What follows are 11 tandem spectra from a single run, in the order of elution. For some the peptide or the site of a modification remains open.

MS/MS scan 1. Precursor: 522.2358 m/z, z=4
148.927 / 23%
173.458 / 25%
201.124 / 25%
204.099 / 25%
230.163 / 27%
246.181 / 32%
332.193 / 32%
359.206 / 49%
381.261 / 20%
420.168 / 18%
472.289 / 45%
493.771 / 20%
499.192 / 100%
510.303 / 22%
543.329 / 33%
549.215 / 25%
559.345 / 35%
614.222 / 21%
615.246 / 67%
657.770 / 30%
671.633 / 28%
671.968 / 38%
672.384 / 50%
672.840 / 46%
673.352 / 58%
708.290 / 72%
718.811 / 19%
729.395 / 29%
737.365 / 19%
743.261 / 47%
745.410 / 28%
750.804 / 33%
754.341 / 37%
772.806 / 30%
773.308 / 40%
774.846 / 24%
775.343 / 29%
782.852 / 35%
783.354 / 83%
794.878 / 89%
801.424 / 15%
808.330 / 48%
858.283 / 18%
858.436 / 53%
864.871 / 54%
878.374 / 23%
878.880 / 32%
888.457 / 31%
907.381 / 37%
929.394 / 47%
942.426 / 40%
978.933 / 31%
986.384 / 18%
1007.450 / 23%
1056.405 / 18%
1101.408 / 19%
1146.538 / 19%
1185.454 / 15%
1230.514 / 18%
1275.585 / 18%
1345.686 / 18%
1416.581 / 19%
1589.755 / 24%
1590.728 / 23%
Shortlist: not identified

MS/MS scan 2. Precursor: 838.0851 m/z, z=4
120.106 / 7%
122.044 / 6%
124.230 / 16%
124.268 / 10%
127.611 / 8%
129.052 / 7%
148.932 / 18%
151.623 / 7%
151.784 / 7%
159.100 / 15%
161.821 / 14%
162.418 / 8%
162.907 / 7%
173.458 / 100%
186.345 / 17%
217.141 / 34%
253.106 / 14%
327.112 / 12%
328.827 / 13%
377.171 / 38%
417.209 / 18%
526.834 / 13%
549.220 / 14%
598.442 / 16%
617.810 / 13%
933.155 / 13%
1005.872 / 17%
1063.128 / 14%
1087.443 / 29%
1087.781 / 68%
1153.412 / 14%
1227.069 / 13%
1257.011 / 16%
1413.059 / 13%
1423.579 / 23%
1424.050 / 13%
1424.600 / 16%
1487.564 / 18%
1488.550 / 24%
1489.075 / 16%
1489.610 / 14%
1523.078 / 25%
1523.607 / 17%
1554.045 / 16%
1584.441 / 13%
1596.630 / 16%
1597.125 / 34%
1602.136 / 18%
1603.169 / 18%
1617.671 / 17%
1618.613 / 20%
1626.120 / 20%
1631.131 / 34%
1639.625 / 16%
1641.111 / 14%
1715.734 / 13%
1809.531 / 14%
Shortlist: none found

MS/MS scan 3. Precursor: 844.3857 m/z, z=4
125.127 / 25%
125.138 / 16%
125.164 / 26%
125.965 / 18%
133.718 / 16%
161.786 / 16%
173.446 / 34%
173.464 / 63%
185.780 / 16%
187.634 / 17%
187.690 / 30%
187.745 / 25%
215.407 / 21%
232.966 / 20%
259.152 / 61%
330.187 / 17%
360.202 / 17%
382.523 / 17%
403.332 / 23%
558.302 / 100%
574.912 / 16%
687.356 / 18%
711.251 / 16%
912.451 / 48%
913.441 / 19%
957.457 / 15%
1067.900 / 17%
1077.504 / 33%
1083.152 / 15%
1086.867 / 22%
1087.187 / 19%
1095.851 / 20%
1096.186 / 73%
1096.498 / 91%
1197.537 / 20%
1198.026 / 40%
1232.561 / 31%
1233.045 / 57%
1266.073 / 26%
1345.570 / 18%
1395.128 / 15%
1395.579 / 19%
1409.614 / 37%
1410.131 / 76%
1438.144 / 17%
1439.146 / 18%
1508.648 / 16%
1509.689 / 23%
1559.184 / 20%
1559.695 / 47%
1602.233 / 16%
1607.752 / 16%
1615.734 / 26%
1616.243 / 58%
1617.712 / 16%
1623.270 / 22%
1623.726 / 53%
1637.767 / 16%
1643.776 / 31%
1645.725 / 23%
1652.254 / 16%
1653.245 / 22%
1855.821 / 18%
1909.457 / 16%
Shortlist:
1. ETPSRETVRSEMC(cam)ENSEQPQAQPETPTQK, 0.60
Matched peaks:
| m/z | ion |
|---|---|
| 259.15 | z2 |
| 360.20 | z3 |
| 558.30 | z5 |
| 687.36 | z6 |
| 912.45 | z8 |
| 1232.56 | c21++ |
| 1409.61 | c24++ |
| 1508.65 | c26++ |
| 1559.18 | c27++ |
| 1559.70 | c27++ M+1 |

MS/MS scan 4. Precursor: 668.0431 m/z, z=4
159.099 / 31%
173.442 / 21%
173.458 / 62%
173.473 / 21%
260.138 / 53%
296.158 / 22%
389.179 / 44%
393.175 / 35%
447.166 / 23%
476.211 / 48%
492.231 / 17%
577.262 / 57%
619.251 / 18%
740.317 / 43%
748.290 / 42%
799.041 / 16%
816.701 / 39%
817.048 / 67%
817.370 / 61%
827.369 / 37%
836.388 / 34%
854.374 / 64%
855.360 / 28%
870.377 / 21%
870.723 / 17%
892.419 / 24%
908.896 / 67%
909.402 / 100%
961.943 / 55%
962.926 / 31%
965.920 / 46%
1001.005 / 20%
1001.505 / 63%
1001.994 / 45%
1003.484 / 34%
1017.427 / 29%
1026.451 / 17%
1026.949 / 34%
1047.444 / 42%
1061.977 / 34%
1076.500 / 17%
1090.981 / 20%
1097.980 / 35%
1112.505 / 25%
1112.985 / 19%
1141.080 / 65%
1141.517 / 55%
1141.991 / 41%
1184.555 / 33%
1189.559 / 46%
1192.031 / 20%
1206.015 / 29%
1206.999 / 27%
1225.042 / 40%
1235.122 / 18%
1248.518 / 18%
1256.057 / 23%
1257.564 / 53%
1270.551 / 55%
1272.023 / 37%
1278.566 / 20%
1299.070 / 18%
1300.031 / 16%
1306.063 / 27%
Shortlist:
1. DC(cam)PGTAEEYERATRYNYTSEEK, 0.99
Modifications: carbamidomethylation on C2 | Share of listed intensity explained: 46% | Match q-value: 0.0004 | Source protein: Cytoplasmic FMR1-interacting protein 2 (Cyfip2, Q5SQX6) | Protein's organism: Mus musculus
Matched peaks:
| m/z | ion |
|---|---|
| 260.14 | z2 |
| 389.18 | z3 |
| 447.17 | c4 |
| 476.21 | z4 |
| 492.23 | y4 |
| 577.26 | z5 |
| 619.25 | c6 |
| 740.32 | z6 |
| 748.29 | c7 |
| 827.37 | c14++ |
| 854.37 | z7 |
| 908.90 | c15++ |
| 909.40 | c15++ M+1 |
| 961.94 | z15++ |
| 965.92 | c16++ |
| 1017.43 | z8 |
| 1026.45 | z16++ |
| 1026.95 | z16++ M+1 |
| 1047.44 | c17++ |
| 1061.98 | z17++ |
| 1097.98 | c18++ |
| 1112.51 | z18++ |
| 1189.56 | z20++ |
| 1206.02 | c20++ |
| 1270.55 | c21++ |

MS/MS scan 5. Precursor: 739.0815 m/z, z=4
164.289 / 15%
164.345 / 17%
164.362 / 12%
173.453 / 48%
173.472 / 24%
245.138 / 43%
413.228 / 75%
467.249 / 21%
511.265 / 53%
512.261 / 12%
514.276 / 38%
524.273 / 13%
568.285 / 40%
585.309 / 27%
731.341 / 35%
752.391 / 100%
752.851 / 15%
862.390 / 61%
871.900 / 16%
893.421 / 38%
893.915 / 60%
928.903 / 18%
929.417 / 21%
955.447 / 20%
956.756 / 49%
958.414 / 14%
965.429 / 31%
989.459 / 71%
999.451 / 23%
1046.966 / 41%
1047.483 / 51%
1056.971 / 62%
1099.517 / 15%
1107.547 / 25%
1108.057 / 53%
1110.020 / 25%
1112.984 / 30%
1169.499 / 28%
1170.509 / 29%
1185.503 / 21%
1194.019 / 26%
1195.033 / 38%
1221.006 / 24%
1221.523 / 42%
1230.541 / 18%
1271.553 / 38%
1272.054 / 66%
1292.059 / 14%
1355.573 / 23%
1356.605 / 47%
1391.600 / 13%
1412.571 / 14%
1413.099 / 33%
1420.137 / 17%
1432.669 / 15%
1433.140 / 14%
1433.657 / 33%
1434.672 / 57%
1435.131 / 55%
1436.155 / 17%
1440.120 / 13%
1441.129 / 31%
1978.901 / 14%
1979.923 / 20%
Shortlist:
1. AEVGHGYMDRPC(cam)LNPADPDC(cam)PATAPNK, 0.90
Modifications: carbamidomethylation on C12 and carbamidomethylation on C20 | Share of listed intensity explained: 45% | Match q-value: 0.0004 | Source protein: Protein patched homolog 1 (Ptch1, Q61115) | Protein's organism: Mus musculus
Matched peaks:
| m/z | ion |
|---|---|
| 245.14 | z2 |
| 413.23 | z4 |
| 511.27 | c5 |
| 514.28 | z5 |
| 568.29 | c6 |
| 585.31 | z6 |
| 731.34 | c7 |
| 862.39 | c8 |
| 893.42 | c16++ |
| 893.92 | c16++ M+1 |
| 989.46 | z18++ |
| 999.45 | c18++ |
| 1046.97 | z19++ |
| 1056.97 | c19++ |
| 1169.50 | z11 |
| 1170.51 | z11+H |
| 1185.50 | c21++ |
| 1194.02 | z21++ |
| 1221.01 | c22++ |
| 1271.55 | c23++ |
| 1272.05 | c23++ M+1 |
| 1355.57 | c25++ |

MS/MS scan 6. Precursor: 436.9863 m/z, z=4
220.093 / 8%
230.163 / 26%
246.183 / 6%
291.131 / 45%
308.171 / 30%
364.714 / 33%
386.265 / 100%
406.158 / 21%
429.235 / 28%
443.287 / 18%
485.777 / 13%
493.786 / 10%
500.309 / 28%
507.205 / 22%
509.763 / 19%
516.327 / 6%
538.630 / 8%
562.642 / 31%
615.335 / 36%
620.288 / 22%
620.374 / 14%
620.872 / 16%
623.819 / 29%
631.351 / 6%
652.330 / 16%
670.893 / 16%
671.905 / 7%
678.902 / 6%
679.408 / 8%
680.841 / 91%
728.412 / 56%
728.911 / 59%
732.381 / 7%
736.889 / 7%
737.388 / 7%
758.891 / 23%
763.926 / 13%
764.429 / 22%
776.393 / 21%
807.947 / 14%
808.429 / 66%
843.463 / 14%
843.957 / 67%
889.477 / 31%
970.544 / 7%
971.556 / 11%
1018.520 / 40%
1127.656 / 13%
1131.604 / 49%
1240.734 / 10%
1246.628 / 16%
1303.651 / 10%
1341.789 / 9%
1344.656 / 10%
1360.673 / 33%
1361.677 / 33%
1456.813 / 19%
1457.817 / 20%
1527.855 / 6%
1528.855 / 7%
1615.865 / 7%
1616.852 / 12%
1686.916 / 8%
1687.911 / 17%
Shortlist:
1. DSADTLRLELDGGRVK, 0.99
Modifications: none | Share of listed intensity explained: 80% | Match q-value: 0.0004
Matched peaks:
| m/z | ion |
|---|---|
| 220.09 | c2 |
| 230.16 | z2 |
| 246.18 | y2 |
| 291.13 | c3 |
| 308.17 | z6++ |
| 364.71 | z7++ |
| 386.27 | z3 |
| 406.16 | c4 |
| 429.24 | z8++ |
| 443.29 | z4 |
| 485.78 | z9++ |
| 500.31 | z5 |
| 507.21 | c5 |
| 509.76 | c9++ |
| 516.33 | y5 |
| 538.63 | z15+++ |
| 615.34 | z6 |
| 620.29 | c6 |
| 620.37 | z11++ |
| 620.87 | z11++ M+1 |
| 623.82 | c11++ |
| 631.35 | y6 |
| 652.33 | c12++ |
| 670.89 | z12++ |
| 680.84 | c13++ |
| 728.41 | z7 |
| 758.89 | c14++ |
| 763.93 | z14++ |
| 764.43 | z14++ M+1 |
| 776.39 | c7 |
| 808.43 | c15++ |
| 889.48 | c8 |
| 970.54 | z9 |
| 971.56 | z9+H |
| 1018.52 | c9 |
| 1127.66 | z10+H |
| 1131.60 | c10 |
| 1240.73 | z11+H |
| 1246.63 | c11 |
| 1303.65 | c12 |
| 1341.79 | z12+H |
| 1360.67 | c13 |
| 1361.68 | c13 M+1 |
| 1456.81 | z13+H |
| 1457.82 | z13+H M+1 |
| 1527.86 | z14+H |
| 1528.86 | z14+H M+1 |

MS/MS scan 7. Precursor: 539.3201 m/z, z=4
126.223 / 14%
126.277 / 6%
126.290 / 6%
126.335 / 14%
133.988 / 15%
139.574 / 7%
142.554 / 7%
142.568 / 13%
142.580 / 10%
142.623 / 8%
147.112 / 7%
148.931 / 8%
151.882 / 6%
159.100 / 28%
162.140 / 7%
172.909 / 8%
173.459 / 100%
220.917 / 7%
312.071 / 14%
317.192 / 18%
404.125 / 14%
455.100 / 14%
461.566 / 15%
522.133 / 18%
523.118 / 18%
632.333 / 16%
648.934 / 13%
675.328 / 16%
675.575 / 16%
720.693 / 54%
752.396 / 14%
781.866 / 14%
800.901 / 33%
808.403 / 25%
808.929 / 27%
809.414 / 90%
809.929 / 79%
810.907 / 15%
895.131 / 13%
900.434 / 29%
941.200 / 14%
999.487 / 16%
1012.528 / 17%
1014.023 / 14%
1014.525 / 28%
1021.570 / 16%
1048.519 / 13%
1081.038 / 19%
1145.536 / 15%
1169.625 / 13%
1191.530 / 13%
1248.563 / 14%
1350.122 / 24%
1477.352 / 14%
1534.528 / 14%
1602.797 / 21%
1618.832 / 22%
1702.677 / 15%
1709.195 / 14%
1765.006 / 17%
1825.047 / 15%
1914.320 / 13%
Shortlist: unknown

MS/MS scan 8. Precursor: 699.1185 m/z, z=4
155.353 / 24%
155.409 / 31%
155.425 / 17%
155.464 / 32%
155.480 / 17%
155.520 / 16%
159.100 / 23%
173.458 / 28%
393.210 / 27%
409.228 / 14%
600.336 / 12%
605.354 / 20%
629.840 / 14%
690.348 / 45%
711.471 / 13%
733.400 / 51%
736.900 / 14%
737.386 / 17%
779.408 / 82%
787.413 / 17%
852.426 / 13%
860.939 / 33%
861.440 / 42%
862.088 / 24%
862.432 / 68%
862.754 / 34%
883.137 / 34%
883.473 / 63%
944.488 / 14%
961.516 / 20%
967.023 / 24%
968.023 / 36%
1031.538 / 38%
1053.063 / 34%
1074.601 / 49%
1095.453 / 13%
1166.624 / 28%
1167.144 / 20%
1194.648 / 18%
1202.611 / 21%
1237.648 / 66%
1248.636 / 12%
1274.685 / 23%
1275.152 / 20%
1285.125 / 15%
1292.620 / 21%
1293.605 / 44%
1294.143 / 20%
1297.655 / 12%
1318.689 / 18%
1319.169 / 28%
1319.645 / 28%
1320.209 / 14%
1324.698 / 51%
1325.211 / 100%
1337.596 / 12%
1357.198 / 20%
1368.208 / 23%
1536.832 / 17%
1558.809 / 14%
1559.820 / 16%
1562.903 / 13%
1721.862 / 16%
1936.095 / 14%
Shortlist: unknown

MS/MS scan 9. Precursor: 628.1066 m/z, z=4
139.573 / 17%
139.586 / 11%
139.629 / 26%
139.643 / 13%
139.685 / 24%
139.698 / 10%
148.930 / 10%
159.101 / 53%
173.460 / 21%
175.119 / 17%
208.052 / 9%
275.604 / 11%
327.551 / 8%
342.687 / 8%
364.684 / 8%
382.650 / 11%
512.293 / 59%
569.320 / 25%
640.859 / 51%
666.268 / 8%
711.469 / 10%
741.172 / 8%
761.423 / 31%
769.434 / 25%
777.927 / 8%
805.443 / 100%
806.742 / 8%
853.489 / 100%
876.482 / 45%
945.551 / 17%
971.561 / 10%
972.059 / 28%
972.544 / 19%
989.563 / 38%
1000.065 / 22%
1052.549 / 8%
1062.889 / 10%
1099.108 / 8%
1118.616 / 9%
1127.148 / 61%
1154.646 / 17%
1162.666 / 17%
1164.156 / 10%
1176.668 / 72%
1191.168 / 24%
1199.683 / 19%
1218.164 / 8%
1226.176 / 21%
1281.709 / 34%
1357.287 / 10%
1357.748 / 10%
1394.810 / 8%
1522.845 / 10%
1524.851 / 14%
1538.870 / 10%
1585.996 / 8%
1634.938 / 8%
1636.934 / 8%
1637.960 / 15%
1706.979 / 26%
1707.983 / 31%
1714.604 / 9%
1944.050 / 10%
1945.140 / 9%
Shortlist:
1. (ac)-AGARPGVHALQLEPPTVVETLRR, 0.90
Modifications: acetylation on the N-terminus | Share of listed intensity explained: 51% | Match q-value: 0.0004 | Source protein: 1-phosphatidylinositol 4,5-bisphosphate phosphodiesterase beta-3 (Plcb3, P51432) | Protein's organism: Mus musculus
Matched peaks:
| m/z | ion |
|---|---|
| 159.10 | z1 |
| 175.12 | y1 |
| 512.29 | c5 |
| 569.32 | c6 |
| 640.86 | z11++ |
| 761.42 | z13++ |
| 805.44 | c8 |
| 853.49 | z15++ |
| 876.48 | c9 |
| 971.56 | z17++ |
| 989.56 | c10 |
| 1000.07 | z18++ |
| 1176.67 | c22++ |
| 1394.81 | z12+H |
| 1634.94 | z14 |
| 1706.98 | z15+H |
| 1707.98 | z15+H M+1 |

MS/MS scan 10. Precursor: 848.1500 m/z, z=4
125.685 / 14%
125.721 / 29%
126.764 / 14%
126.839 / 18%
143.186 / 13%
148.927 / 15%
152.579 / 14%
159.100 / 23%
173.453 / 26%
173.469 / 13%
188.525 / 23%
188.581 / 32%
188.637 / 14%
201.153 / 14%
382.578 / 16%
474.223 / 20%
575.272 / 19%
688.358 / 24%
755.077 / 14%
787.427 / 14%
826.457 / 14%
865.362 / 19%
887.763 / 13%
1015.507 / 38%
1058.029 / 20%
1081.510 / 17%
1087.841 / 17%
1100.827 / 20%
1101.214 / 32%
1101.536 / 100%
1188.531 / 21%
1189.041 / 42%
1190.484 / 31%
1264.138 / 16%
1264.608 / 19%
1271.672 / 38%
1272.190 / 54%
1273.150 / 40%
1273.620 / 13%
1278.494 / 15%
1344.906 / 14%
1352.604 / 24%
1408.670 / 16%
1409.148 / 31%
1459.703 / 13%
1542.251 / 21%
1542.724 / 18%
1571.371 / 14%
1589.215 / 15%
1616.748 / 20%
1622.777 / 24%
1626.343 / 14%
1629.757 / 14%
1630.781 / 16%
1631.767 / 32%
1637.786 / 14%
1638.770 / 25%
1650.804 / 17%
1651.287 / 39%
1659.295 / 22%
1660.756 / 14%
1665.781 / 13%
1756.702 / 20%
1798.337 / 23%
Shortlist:
1. NSC(cam)IVC(cam)NMGHSNTEIDVASLRTPELTWER, 0.90
Modifications: carbamidomethylation on C3 and carbamidomethylation on C6 | Share of listed intensity explained: 19% | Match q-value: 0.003 | Source protein: Putative adenosylhomocysteinase 3 (Ahcyl2, Q68FL4) | Protein's organism: Mus musculus
Matched peaks:
| m/z | ion |
|---|---|
| 159.10 | z1 |
| 474.22 | z3 |
| 575.27 | z4 |
| 688.36 | z5 |
| 865.36 | c7 |
| 1015.51 | z8 |
| 1188.53 | c21++ |
| 1189.04 | c21++ M+1 |
| 1190.48 | c10 |
| 1408.67 | c25++ |
| 1616.75 | c28++ |

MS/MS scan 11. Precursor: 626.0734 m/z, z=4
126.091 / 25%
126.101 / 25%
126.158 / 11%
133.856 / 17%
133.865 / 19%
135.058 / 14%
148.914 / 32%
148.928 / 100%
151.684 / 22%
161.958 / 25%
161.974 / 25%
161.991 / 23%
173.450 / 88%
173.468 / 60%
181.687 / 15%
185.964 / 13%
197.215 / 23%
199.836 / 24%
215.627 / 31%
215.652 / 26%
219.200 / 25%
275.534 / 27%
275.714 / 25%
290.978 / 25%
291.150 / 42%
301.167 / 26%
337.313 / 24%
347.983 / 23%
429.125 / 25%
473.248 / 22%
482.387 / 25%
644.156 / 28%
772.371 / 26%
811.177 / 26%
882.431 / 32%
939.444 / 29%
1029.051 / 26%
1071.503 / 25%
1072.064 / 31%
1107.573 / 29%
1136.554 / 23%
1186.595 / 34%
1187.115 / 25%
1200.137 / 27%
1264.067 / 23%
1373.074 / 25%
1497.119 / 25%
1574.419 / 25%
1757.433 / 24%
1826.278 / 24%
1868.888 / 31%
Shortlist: unidentified

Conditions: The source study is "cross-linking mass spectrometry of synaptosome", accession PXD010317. The biological source of the sample is Mus musculus. Synaptosomes/microsomes isolated by sucrose-gradient centrifugation, cross-linked with 1 mM DSSO, reduced, alkylated, Lys-C/trypsin digested, SCX fractionated; C18 reversed-phase LC on Orbitrap with CID-MS2-MS3-ETD-MS2 acquisition. The peptides come from proteins digested with trypsin. The mass spectrometer used was LTQ Orbitrap Elite, with ETD as the fragmentation method.